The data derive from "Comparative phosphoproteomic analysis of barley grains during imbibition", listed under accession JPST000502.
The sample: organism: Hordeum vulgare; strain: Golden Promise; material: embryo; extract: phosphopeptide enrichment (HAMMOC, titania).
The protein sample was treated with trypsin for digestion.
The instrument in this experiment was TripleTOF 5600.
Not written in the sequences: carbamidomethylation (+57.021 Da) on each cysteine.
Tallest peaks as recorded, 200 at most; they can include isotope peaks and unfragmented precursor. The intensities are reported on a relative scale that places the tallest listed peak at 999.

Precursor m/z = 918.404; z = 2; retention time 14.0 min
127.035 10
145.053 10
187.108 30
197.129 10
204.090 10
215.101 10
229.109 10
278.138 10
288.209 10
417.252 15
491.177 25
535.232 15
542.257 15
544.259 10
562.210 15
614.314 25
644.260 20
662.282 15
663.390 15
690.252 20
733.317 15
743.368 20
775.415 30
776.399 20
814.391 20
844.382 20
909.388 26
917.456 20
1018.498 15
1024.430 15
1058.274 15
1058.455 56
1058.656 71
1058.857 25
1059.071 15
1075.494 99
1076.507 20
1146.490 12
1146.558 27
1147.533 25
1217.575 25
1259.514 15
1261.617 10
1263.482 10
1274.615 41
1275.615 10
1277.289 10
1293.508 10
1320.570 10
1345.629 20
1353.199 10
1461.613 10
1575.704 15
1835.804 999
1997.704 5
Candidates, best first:
* YPDDAGAAGGADSVGDELR (90%)
Modified residues: none | Matched intensity: 67% | Cleavages seen: 9 of 18 | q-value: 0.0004 | Residues whose order the peaks leave open: Y1-P2, G10-D16, L18-R19
What each peak is:
288.209 → y2
417.252 → y3
491.177 → b4
562.210 → b5
909.388 → precursor-H2O^2
1018.498 → y10
1058.455 → y11-NH3
1075.494 → y11
1146.558 → y12
1217.575 → y13
1274.615 → y14
1275.615 → y14 M+1
1345.629 → y15
1575.704 → y17
1835.804 → precursor